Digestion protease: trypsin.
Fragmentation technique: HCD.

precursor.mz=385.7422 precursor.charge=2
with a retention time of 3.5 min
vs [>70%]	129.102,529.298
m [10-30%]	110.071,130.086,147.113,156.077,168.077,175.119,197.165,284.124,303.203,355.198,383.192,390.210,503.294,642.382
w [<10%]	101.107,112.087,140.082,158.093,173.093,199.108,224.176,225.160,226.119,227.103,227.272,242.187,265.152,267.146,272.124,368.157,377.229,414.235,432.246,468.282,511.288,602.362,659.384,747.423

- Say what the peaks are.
  y(1) +K = 147.11, y(3) +GV = 303.20, y(4) +E = 432.25, y(5) +P = 529.30, y(5)^2 = 265.15, y(6) +L = 642.38, b(2) +KL = 242.19, b(4) +PE = 468.28, y(1)-H2O = 129.10, y(1)-NH3 = 130.09, y(4)-H2O = 414.24, y(5)-H2O = 511.29, b(2)-H2O = 224.18, b(2)-NH3 = 225.16, a(1) = 101.11, p-NH3^2 = 377.23, internal PEG = 284.12, internal PEGV = 383.19

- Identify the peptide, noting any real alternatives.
  KLPEGVK [confident, 99%]